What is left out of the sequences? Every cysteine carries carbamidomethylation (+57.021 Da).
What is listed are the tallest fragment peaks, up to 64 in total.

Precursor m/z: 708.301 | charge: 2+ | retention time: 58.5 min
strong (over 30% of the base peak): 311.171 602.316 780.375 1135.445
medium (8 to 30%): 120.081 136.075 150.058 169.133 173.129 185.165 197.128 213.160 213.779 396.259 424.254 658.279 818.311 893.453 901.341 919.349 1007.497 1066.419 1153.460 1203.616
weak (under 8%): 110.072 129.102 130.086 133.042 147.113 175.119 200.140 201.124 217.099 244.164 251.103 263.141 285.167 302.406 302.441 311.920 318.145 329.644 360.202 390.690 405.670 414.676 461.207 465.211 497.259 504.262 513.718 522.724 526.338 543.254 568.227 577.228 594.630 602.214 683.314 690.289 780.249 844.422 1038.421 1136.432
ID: RQEEDCTFSIM
Posterior probability: 99%
Elemental formula: C57H90N16O22S2 | Monoisotopic mass: 1414.5857 Da | Matched intensity: 24% | Bond coverage: 8 of 10 | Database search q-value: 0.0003 | Taxon: Homo sapiens | Observed mass: 1414.587 Da | Residues the ladder does not order: R1-Q2
Peak identities: 150.058 [y1], 263.141 [y2], 285.167 [b2], 543.254 [b4], 658.279 [b5], 329.644 [b5++], 818.311 [b6], 919.349 [b7], 1066.419 [b8], 1153.460 [b9], 577.228 [b9++], 901.341 [b7-H2O], 1135.445 [b9-H2O], 1136.432 [b9-NH3], 568.227 [b9-H2O++], 120.081 [Imm-F], 133.042 [Imm-C(cam)]

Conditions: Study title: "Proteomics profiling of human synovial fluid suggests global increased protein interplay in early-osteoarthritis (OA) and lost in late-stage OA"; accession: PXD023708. The material is from Homo sapiens. Conditions of this sample: material: synovial fluid; clinical group: knee osteoarthritis. Digestion: trypsin. Fragmentation: HCD; instrument: Q Exactive HF-X.